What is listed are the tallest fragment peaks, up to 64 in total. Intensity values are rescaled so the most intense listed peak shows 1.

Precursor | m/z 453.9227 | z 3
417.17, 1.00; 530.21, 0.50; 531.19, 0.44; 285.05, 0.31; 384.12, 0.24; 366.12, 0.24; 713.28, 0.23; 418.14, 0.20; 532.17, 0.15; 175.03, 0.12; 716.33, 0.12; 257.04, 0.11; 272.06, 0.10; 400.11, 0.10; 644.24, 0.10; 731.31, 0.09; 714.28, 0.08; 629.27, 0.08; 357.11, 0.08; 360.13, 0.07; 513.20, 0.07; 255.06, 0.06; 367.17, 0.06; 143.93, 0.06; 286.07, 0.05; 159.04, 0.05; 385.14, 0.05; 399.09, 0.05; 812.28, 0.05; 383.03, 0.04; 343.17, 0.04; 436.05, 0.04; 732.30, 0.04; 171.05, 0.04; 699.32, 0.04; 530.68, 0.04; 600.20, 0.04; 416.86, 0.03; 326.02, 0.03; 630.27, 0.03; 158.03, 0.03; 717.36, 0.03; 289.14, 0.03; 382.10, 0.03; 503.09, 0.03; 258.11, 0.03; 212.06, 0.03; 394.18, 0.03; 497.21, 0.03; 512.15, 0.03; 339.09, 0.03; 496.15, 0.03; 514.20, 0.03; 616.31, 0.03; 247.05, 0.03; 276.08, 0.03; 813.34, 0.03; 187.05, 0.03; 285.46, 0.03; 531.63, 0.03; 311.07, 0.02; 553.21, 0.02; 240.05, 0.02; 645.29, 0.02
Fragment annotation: 175.03 y1 +R | 289.14 y2 +N | 360.13 y3 +A | 417.17 y4 +G | 530.21 y5 +L | 629.27 y6 +V | 716.33 y7 +S | 285.05 b2 +HF | 384.12 b3 +V | 644.24 b5 +FI | 731.31 b6 +S | 158.03 y1-17 | 272.06 y2-17 | 399.09 y4-18 | 400.11 y4-17 | 713.28 b6-18 | 257.04 a2 | 366.12 b3-18 or b6(2+) | 385.14 b3 isotope | 418.14 y4 isotope | 630.27 y6 isotope | 645.29 b5 isotope | 714.28 b6-18 isotope | 717.36 y7 isotope | 732.30 b6 isotope
Leading candidate: HFVFISVLGANR (confidence 99%)
Precursor mass error: +0.3 ppm | Bonds covered: 9 of 11 | Taxon: Trichodesmium erythraeum | Neutral mass: 1358.746 Da

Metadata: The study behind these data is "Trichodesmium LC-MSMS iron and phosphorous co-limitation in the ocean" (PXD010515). The sample derives from Trichodesmium erythraeum IMS101. Sample conditions: strain: IMS101. Protein digestion was performed with trypsin. For these measurements the instrument was Orbitrap Fusion. Low-resolution MS/MS; allow 0.5 m/z on fragment masses.